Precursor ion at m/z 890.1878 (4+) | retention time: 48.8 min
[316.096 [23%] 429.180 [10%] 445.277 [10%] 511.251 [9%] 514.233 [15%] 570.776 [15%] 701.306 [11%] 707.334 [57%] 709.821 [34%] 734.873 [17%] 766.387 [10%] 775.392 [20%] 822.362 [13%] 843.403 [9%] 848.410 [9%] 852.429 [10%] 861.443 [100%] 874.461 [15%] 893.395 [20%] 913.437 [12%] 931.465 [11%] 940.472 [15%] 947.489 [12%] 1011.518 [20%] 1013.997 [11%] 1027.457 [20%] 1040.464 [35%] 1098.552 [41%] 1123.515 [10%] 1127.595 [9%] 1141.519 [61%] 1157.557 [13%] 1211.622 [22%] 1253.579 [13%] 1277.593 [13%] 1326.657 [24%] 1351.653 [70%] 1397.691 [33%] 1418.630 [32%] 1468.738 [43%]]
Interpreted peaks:
m/z 861.443: y17++
m/z 1468.738: y14+
m/z 1098.552: y10+
m/z 709.821: b12++
m/z 1397.691: y13+
m/z 1418.630: b12+
m/z 1326.657: y12+
m/z 1211.622: y11+
m/z 775.392: y7+
m/z 1027.457: b9+
m/z 1011.518: y9+
m/z 734.873: y14++
m/z 514.233: b9++
m/z 570.776: b10++
m/z 874.461: y8+
m/z 940.472: y19++
m/z 701.306: b12-NH3++
m/z 931.465: y19-H2O++
m/z 1123.515: b10-NH3+
m/z 852.429: y17-H2O++
m/z 445.277: y4+
m/z 511.251: internal PGVAAD
Top candidate: M[Oxidation]NSQVSHLNLYDLFGTPGVAADISHVNTN[Deamidated]AQVK
Estimated confidence: about even, 60%
Next best: M[Oxidation]NSQVSHLNLYDLFGTPGVAADISHVN[Deamidated]TNAQVK, less likely, 30%; MNSQVSH[Oxidation]LNLYDLFGTPGVAADISHVNTN[Deamidated]AQVK, less likely, 5%
Precursor neutral mass: 3556.722 Da

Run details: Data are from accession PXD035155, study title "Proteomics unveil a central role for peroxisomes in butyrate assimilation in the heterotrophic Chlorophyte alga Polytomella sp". Species of origin: Polytomella sp. SAG 198.80. The sample: strain: SAG 198.80; material: cells; medium: HAP medium with acetate (1 gC/L); time: exponential growth phase. Cleaved with trypsin. The instrument was Q Exactive HF.